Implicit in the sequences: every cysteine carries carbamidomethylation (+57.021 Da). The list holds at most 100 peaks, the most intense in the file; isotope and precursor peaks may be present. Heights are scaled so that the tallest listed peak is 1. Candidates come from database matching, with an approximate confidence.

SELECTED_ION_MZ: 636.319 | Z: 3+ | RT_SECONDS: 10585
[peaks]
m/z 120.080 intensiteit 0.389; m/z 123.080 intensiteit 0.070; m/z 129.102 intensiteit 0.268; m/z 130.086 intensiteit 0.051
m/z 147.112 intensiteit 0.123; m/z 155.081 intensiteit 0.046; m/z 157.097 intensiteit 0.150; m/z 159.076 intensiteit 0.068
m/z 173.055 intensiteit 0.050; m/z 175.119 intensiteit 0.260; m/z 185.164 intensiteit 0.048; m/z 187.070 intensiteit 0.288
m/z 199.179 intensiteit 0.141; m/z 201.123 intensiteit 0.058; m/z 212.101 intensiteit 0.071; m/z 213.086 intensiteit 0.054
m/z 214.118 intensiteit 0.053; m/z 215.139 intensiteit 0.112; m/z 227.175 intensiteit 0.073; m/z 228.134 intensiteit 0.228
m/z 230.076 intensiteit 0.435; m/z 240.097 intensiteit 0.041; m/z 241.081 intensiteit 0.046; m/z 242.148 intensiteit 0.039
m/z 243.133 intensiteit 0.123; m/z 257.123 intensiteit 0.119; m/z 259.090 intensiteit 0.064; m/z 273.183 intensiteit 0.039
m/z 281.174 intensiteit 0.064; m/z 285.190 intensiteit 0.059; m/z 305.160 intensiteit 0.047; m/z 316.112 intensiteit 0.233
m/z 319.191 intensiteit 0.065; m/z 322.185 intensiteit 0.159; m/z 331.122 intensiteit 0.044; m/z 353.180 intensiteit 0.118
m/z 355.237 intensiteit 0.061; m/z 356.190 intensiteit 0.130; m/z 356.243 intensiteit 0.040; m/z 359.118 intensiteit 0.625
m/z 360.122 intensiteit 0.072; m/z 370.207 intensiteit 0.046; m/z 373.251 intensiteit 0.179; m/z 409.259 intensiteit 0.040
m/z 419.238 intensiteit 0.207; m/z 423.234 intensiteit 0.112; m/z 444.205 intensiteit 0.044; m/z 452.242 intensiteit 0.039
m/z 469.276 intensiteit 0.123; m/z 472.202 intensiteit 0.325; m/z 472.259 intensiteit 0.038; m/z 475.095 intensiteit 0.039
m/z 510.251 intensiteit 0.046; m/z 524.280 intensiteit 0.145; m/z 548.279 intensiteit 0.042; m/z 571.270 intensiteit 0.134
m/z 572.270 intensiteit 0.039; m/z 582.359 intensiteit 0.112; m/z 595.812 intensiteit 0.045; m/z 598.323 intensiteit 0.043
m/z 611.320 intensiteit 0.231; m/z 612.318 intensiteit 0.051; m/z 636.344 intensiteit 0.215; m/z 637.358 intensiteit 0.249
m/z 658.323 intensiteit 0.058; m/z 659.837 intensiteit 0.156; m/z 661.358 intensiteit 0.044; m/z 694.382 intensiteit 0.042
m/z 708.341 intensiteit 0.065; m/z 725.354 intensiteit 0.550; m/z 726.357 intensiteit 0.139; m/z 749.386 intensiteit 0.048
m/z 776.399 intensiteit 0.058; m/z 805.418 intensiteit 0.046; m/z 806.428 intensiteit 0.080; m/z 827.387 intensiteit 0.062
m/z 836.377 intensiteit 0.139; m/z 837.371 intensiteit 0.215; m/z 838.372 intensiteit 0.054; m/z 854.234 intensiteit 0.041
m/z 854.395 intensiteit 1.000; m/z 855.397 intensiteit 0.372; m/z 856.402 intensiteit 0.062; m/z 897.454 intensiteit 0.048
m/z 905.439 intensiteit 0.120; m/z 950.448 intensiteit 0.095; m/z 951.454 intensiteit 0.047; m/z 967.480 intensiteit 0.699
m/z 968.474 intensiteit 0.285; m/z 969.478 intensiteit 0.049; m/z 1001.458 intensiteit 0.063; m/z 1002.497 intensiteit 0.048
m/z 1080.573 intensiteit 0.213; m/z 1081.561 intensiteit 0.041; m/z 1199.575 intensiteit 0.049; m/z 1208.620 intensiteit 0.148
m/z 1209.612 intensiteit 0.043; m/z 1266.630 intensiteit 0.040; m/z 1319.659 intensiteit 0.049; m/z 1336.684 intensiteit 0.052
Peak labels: immonium F at 120.080; y1 at 175.119; int(LI-CO) at 199.179; int(EI-CO) at 215.139; int(LI) at 227.175; int(VQ) at 228.134; b2 at 230.076; int(EE-H2O) at 241.081; int(QL) at 242.148; int(EI) at 243.133; int(QQ) at 257.123; int(EE) at 259.090; y2-NH3 at 305.160; y2 at 322.185; a3 at 331.122; int(VQQ) at 356.190; b3 at 359.118; b3 isotope at 360.122; int(QQL) at 370.207; y3 at 423.234; a4 at 444.205; int(IVQQ) at 469.276; b4 at 472.202; y4 at 524.280; b5 at 571.270; b5 isotope at 572.270; y10-H2O++ at 595.812; y11-H2O++ at 659.837; y6 at 725.354; y6 isotope at 726.357; b7 at 827.387; y7-H2O at 836.377; y7-NH3 at 837.371; y7-NH3 isotope at 838.372; y7 at 854.395; y7 isotope at 855.397; y7 2nd isotope at 856.402; y8-NH3 at 950.448; y8-NH3 isotope at 951.454; y8 at 967.480; y9 at 1080.573; y10 at 1208.620; y11-NH3 at 1319.659; y11 at 1336.684
Best hit: [Carbamyl]-GEEIVQQLIENSTTFR, 99%
Calculated mass: 1905.9432 Da
Intensity explained: 62%
From protein: tRNA (adenine(58)-N(1))-methyltransferase non-catalytic subunit TRM6 (TRMT6, Q9UJA5)
Position in protein: 121-136
Precursor neutral mass: 1905.935 Da
Stretches of unproven order: G1-E2, N11-S12

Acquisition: The sample was taken from Homo sapiens. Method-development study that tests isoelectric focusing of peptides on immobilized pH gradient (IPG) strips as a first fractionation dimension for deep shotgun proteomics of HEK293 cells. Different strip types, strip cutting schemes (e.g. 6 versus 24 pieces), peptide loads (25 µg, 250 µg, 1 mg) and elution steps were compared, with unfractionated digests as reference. Sample details: run type: fraction series; strain: HEK293; material: cells; dose: 1 mg peptide; fraction: 01. Peptides were generated by digestion with trypsin. Ions fragmented via HCD.